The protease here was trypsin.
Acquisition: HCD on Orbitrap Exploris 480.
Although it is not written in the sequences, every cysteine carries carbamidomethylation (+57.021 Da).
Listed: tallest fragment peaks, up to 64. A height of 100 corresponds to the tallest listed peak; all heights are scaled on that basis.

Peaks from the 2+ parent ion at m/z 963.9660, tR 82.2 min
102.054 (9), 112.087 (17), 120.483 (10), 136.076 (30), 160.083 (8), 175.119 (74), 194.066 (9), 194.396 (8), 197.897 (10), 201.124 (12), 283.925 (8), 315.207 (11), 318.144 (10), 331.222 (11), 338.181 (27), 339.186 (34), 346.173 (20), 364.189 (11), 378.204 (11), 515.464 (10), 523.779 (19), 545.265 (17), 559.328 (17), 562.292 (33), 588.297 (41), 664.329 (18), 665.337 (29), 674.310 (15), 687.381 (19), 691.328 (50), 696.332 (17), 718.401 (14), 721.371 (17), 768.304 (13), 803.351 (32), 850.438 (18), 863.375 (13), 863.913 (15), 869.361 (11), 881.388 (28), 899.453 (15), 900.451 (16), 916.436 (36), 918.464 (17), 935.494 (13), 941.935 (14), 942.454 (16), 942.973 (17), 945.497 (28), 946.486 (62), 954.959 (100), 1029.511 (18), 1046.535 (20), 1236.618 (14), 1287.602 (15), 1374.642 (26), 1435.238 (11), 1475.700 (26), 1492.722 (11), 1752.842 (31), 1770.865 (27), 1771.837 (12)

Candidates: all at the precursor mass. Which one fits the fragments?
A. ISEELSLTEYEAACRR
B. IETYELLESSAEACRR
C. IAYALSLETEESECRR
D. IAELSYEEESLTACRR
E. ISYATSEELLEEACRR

Option E. Matched b and y ions: 6 for A, 6 for B, 3 for C, 4 for D and 15 for E.

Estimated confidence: 0.99
Assignments:
imm(E)	102.054
imm(R-NH3)	112.087
imm(Y)	136.076
y1	175.119
b2	201.124
y2	331.222
b3-H2O	346.173
b3	364.189
y8(2+)	523.779
y4-NH3	545.265
y4	562.292
y9(2+)	588.297
y5-NH3	674.310
y5	691.328
y11(2+)	696.332
y6-NH3	803.351
b8-H2O	863.375
y14(2+)	863.913
b8	881.388
y7-NH3	916.436
prec-H2O(2+)	954.959
y8-NH3	1029.511
y8	1046.535
b11	1236.618
y10-NH3	1287.602
y11-NH3	1374.642
y12-NH3	1475.700
y12	1492.722
b15	1752.842